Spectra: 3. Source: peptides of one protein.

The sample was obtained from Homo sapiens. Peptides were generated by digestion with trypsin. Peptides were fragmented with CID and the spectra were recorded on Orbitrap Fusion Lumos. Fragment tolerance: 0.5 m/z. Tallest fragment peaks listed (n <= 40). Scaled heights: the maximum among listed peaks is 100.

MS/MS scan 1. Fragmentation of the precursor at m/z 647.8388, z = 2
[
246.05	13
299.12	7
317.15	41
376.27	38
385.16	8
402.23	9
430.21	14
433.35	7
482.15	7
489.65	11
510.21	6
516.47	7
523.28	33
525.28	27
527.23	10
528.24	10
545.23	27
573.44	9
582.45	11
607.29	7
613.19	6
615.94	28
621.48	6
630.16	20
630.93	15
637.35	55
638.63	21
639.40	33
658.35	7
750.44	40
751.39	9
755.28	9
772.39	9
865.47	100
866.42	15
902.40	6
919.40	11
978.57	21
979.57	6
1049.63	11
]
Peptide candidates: {"MNALDLNM[Oxidation]K[TMT6plex]": 0.99}
Peak identities:
865.47	y5
637.35	y3
317.15	b3
750.44	y4
376.27	y1
523.28	y2
525.28	y7++
545.23	b5
978.57	y6
866.42	y5 isotope
430.21	b4
246.05	b2
582.45	y8++
919.40	b8
1049.63	y7
528.24	b5-NH3
527.23	b5-H2O
402.23	a4
751.39	y4 isotope
755.28	b7-NH3
573.44	y8-H2O++
772.39	b7
516.47	y7-H2O++
658.35	b6
433.35	y5++
299.12	b3-H2O
902.40	b8-NH3
979.57	y6 isotope

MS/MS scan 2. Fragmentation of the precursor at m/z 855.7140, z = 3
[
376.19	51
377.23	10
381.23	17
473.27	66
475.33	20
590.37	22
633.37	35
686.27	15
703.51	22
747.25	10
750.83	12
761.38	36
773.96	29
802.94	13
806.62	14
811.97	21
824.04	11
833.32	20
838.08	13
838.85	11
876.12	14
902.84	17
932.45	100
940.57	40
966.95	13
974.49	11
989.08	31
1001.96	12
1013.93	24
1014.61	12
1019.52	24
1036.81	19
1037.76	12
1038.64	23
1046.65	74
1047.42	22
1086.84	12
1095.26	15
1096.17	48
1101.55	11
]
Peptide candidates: {"DMEYFFGENWEEQVQC[Carbamidomethyl]PK[TMT6plex]": 0.99}
Peak identities:
1046.65	b16++
473.27	y2
376.19	y1 or b3
940.57	y13++
761.38	y4
633.37	y3
773.96	y10++
1019.52	b8
1013.93	y14++
833.32	b6
381.23	y4++
902.84	b14++
686.27	b5
966.95	b15++

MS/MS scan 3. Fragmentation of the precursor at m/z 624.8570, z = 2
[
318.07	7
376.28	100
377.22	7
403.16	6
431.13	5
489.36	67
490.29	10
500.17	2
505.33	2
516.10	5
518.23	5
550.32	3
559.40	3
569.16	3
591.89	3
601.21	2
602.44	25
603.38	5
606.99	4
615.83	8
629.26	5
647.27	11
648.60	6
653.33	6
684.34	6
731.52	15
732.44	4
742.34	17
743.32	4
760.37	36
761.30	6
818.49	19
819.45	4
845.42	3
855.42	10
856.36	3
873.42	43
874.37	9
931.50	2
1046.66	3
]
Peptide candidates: {"MADLSELLK[TMT6plex]": 0.99}
Peak identities:
376.28	y1
489.36	y2
873.42	b8
760.37	b7
602.44	y3
818.49	y5
742.34	b7-H2O
731.52	y4
647.27	b6
855.42	b8-H2O
490.29	y2 isotope
874.37	b8 isotope
615.83	prec-H2O++
377.22	y1 isotope
318.07	b3
761.30	b7 isotope
403.16	a4
518.23	b5
431.13	b4
603.38	y3 isotope
629.26	b6-H2O
819.45	y5 isotope
743.32	b7-H2O isotope
856.36	b8-H2O isotope
845.42	a8
559.40	y8++
1046.66	y7
500.17	b5-H2O

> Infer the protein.
Heme oxygenase 2 (HMOX2, P30519).

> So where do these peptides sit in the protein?
MADLSELLK (30-38), DMEYFFGENWEEQVQCPK (112-129), MNALDLNMK (206-214).

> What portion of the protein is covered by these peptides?
36 of 316 residues; coverage 11%.